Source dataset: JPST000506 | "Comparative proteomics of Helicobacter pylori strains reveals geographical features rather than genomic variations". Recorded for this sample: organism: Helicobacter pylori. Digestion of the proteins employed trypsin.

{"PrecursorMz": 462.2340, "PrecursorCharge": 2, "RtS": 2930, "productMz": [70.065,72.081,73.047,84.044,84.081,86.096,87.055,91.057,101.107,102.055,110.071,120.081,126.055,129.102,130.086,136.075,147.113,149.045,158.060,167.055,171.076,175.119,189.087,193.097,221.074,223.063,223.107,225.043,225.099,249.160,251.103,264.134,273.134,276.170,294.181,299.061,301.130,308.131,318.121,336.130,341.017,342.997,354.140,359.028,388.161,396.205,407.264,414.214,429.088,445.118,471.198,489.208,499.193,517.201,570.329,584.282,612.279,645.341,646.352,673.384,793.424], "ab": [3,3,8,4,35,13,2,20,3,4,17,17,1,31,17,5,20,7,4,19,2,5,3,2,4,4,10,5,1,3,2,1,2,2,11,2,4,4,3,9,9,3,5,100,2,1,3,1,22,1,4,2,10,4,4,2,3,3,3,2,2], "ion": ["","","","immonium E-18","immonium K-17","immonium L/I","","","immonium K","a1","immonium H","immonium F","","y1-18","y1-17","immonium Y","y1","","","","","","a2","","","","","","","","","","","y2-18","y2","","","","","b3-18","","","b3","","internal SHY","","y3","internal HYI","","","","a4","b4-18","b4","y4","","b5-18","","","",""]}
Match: ESHYIFK
How sure: very likely
Also possible: n/a
Calculated monoisotopic mass: 922.4549 Da
Precursor mass error: -1.5 ppm
Share of listed intensity explained: 45%
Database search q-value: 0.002
Source protein: Carbamoyl phosphate synthase small chain (carA, O25835)
Protein positions: 360-366
Order not shown by the fragments: E1-H3